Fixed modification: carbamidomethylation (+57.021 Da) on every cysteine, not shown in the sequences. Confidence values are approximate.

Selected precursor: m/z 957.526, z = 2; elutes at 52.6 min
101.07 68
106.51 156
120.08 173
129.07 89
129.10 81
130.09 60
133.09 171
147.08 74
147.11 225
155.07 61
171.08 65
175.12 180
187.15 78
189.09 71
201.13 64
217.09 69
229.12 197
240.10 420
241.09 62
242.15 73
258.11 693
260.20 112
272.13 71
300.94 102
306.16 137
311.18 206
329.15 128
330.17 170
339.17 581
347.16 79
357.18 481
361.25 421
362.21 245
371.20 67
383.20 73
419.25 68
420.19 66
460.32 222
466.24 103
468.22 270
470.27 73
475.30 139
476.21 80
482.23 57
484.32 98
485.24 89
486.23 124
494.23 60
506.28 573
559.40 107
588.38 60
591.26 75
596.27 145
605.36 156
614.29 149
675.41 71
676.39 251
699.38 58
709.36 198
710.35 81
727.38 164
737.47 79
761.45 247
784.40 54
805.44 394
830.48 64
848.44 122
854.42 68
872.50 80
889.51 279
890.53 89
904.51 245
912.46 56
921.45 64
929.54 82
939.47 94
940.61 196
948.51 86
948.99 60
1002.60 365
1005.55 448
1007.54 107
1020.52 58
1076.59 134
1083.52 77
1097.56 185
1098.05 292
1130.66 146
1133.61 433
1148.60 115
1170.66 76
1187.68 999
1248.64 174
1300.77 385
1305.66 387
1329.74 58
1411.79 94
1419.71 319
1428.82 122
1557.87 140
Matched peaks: Imm-Q at 101.07, y_1-H2O at 129.10, y_1-NH3 at 130.09, y_1 at 147.11, int VT at 201.13, int VE at 229.12, b_2-H2O at 240.10, b_2-NH3 at 241.09, int QL at 242.15, b_2 at 258.11, y_2 at 260.20, b_3-H2O at 339.17, b_3 at 357.18, y_3 at 361.25, int EQL at 371.20, y_4 at 460.32, b_4-H2O at 468.22, int VEQL at 470.27, int QVEQ at 485.24, b_4 at 486.23, b_5-H2O at 596.27, b_5 at 614.29, a_6 at 699.38, b_6-H2O at 709.36, b_6 at 727.38, y_7 at 761.45, b_7 at 784.40, y_8 at 889.51, b_8 at 912.46, y_9 at 1002.60, y_10 at 1130.66, y_11-NH3 at 1170.66, y_11 at 1187.68, y_12 at 1300.77, y_13-NH3 at 1411.79, y_13 at 1428.82, y_14 at 1557.87
Candidate: EQVEQLGQLQSDVVTLK, probability 99%
Calculated monoisotopic mass: 1913.0106 Da
Organism: Brochothrix thermosphacta
Residues whose order the peaks leave open: E1-Q2, S11-V13
Probably co-isolated: TSTGFNGDGATVEAVSLMR (2+), giving y_1 at 175.12, b_2 at 189.09, y_2 at 306.16, b_4 at 347.16, y_3 at 419.25, b_5 at 494.23, y_4 at 506.28, y_5 at 605.36, y_6 at 676.39, y_7 at 805.44, y_8 at 904.51, y_9 at 1005.55, y_10 at 1076.59, y_11 at 1133.61, y_12 at 1248.64, y_13 at 1305.66, y_14 at 1419.71

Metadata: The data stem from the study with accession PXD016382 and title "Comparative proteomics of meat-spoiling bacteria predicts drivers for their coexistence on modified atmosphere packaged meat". Conditions of this sample: material: bacterial cells; medium: meat simulation medium; time: exponential growth phase. Proteins were proteolysed with trypsin. Acquisition: HCD on Q Exactive HF-X.